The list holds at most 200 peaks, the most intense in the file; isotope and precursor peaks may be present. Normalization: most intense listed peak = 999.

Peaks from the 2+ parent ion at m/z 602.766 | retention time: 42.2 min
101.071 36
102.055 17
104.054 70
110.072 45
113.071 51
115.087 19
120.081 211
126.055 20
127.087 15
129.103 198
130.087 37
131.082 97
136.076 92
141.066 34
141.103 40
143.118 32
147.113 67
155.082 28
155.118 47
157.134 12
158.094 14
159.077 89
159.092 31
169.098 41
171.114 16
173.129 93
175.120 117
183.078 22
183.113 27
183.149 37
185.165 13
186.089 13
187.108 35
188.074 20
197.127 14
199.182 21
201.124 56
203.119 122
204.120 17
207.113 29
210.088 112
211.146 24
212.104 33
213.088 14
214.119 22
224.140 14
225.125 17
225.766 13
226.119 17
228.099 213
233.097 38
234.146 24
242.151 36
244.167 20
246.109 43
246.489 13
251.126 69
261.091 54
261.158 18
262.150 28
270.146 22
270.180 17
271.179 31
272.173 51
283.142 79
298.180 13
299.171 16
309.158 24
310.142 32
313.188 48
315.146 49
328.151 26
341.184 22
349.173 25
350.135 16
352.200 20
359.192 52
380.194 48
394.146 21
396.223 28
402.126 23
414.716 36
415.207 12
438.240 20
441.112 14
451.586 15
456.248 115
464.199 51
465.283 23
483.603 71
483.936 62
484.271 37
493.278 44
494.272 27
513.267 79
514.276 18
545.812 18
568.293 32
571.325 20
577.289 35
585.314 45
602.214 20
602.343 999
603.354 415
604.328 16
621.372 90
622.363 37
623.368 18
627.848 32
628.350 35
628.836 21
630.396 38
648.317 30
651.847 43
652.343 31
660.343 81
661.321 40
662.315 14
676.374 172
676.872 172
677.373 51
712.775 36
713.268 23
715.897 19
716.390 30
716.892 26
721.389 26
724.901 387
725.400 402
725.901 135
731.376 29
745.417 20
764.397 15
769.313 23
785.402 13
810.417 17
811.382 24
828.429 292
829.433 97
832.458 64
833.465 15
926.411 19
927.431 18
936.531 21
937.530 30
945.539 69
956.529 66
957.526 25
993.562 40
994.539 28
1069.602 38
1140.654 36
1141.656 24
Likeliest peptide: FMDYALN(+0.98)DSK
Assignment confidence: strong
Next best: none
Mods: deamidation on N7
Elemental formula: C53H77N11O19S
Intensity explained: 11%
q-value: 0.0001
Source protein: Alanine--glyoxylate aminotransferase 1 (AGX1, P43567)
Protein positions: 218-227
Neutral mass: 1203.517 Da
Order not shown by the fragments: F1-M2
Interpreted peaks:
- 104.054: immonium M
- 120.081: immonium F
- 129.103: y1-18
- 130.087: y1-17
- 136.076: immonium Y
- 147.113: y1
- 234.146: y2
- 251.126: a2
- 349.173: y3
- 394.146: b3
- 464.199: y4
- 577.289: y5
- 648.317: y6
- 811.382: y7
- 926.411: y8

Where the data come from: Source species: Saccharomyces cerevisiae. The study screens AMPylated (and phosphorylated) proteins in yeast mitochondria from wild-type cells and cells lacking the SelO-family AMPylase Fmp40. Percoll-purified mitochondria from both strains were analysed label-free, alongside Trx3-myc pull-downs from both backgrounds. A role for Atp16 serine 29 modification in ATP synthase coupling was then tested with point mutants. Sample conditions: material: mitochondria; genotype: wild type; method: Orbitrap Exploris 480, DDA positive mode. Digestion of the proteins employed trypsin. Note that fragmentation was by HCD.